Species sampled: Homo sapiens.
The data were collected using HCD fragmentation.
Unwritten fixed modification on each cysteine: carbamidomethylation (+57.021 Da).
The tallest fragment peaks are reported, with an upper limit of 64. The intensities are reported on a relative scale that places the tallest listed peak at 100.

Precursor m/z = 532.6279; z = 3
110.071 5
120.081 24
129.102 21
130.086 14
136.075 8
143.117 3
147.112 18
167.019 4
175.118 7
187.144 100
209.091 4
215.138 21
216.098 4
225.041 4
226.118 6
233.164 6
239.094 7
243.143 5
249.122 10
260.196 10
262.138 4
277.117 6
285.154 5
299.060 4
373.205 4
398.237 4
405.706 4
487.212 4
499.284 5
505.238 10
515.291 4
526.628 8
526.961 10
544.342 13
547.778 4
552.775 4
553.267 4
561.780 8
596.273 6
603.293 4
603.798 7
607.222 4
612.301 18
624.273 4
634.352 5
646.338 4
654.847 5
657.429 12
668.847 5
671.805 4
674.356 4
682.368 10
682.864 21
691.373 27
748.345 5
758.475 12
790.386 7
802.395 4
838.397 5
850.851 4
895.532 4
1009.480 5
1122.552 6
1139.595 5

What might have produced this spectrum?
TINKEDHTLGNIIK
Confidence in the match: firm, 99%

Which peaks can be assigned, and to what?
110.071 is immonium H, 129.102 is y1-18, 130.086 is y1-17, 147.112 is y1, 187.144 is y3^2, 215.138 is b2, 243.143 is int. NK, 260.196 is y2, 285.154 is int. LGN, 398.237 is int. LGNI, 487.212 is int. NKED, 526.628 is p-18^3, 526.961 is p-18^3 M+1, 544.342 is y5, 603.293 is b11-18^2, 612.301 is b11^2, 634.352 is y11^2, 657.429 is y6, 668.847 is b12^2, 682.368 is y12-18^2, 682.864 is y12-17^2, 691.373 is y12^2, 758.475 is y7, 838.397 is b7, 895.532 is y8, 1139.595 is y10

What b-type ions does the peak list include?
b2, b7, b11 and b12.

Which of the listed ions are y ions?
y1, y2, y3, y5, y6, y7, y8, y10, y11 and y12.